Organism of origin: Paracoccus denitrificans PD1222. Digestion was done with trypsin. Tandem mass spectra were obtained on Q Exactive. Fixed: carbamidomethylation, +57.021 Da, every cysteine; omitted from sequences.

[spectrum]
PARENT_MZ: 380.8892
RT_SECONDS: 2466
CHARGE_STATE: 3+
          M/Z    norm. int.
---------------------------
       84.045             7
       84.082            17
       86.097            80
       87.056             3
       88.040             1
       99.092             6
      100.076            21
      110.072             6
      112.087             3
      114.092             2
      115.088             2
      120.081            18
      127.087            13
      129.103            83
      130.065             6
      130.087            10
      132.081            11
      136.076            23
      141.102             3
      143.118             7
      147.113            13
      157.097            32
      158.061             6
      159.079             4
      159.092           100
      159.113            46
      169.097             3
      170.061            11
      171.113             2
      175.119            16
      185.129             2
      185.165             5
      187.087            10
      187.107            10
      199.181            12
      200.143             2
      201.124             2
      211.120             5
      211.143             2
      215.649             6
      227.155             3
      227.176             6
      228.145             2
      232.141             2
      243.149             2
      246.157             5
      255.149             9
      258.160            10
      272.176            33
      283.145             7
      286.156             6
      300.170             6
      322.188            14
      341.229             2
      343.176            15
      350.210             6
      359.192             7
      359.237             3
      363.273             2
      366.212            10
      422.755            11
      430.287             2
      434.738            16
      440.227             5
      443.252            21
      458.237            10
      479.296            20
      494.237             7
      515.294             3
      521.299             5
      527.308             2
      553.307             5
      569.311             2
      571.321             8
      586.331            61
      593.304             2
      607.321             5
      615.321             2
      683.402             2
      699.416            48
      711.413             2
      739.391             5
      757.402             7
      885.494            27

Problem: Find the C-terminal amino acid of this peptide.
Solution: Lysine, i.e. K.

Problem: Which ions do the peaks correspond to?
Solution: Imm-K-NH3 = 84.082, Imm-L/I = 86.097, Imm-D = 88.040, Imm-R-NH3 = 112.087, a2 = 129.103, y1-NH3 = 130.087, y1 = 147.113, b2 = 157.097, Imm-W = 159.092, internal IA = 185.129, internal AR = 228.145, internal VW-CO = 258.160, internal WI-CO = 272.176, internal VW = 286.156, internal WI = 300.170, internal IAR = 341.229, internal GVW = 343.176, y6++ = 350.210, y3 = 359.192, y7-NH3++ = 434.738, internal ARPD = 440.227, y7++ = 443.252, y4 = 515.294, y9++ = 521.299, internal WIAR = 527.308, y5 = 586.331, y6 = 699.416, y7 = 885.494

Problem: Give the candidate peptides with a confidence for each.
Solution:
1. VGVWIARPDK	99%

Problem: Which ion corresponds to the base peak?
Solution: The ion observed at m/z 159.092 is Imm-W. It represents the immonium ion of tryptophan.

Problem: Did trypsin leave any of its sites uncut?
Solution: No.

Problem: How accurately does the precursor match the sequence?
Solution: Calculation gives m/z 380.8890, hence an error of +0.6 ppm.